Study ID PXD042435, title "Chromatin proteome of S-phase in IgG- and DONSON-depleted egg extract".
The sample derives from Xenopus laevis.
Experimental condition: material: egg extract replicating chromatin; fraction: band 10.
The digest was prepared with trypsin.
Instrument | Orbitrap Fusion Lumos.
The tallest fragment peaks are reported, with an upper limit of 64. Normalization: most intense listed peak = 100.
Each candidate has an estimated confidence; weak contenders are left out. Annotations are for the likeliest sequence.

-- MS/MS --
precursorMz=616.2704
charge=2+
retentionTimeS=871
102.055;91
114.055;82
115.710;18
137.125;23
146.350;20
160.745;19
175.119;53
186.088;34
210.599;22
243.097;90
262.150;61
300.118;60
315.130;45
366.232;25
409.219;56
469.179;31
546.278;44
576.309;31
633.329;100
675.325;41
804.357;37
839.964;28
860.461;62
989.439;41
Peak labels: 175.119 = y1; 262.150 = y2; 409.219 = y3; 546.278 = y4; 675.325 = y5; 804.357 = y6; 989.439 = y8; 114.055 = b1; 243.097 = b2; 300.118 = b3; 186.088 = int GQ; 315.130 = int EGQ; 102.055 = immonium E
Sequence: (+42.01)-AEGQEEHFSR - firm, 99%
Mods: acetylation on the N-terminus; Theoretical neutral mass: 1230.5265 Da; Order taken from the database: none